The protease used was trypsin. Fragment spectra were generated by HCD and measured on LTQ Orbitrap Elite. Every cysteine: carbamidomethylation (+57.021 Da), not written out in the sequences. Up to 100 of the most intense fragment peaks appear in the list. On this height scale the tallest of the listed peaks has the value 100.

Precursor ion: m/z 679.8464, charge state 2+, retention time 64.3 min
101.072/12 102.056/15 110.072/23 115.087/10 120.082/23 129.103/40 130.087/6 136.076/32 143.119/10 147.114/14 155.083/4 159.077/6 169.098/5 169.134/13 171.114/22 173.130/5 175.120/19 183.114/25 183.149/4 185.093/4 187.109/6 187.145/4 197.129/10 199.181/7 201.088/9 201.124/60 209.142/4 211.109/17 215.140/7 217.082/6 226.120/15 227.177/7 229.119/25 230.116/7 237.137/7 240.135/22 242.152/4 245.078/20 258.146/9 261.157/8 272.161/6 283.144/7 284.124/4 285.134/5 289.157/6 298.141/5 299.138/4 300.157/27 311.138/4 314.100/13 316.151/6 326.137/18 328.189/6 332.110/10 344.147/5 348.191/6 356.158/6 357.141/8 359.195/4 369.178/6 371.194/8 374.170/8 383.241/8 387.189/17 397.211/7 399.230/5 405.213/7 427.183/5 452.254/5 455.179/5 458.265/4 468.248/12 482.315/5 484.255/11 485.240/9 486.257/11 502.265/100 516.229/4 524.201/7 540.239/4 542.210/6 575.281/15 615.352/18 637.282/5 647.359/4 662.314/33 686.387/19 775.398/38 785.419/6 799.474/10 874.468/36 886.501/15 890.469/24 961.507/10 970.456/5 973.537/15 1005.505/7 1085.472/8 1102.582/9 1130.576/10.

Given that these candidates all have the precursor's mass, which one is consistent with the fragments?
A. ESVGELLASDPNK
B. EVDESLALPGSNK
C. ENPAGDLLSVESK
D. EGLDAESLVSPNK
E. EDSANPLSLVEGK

(B)
Ion types: b and y; matched: 4 for A, 12 for B, 2 for C, 3 for D and 3 for E.

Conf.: 0.99
Identified fragments: y(1) 147.114, y(2) 261.157, y(3) 348.191, y(4) 405.213, y(5) 502.265, y(6) 615.352, y(7) 686.387, y(8) 799.474, y(9) 886.501, y(11) 1130.576, b(2) 229.119, b(3) 344.147, y(1)-H2O 129.103, y(1)-NH3 130.087, y(5)-H2O 484.255, y(5)-NH3 485.240, b(2)-H2O 211.109, b(3)-H2O 326.137, b(4)-H2O 455.179, b(5)-H2O 542.210, a(1) 102.056, a(2) 201.124, a(3) 316.151, int. SLA 272.161, int. DES-H2O 314.100, int. DES 332.110, int. PGSN 356.158
Probably mixed in: ASVEVVISPTSDR [z=2] - b(2) 159.077, y(1) 175.120, b(3) 258.146, b(4) 387.189, b(5) 486.257, y(5) 575.281, y(6) 662.314, y(7) 775.398, y(8) 874.468, y(9) 973.537, y(10) 1102.582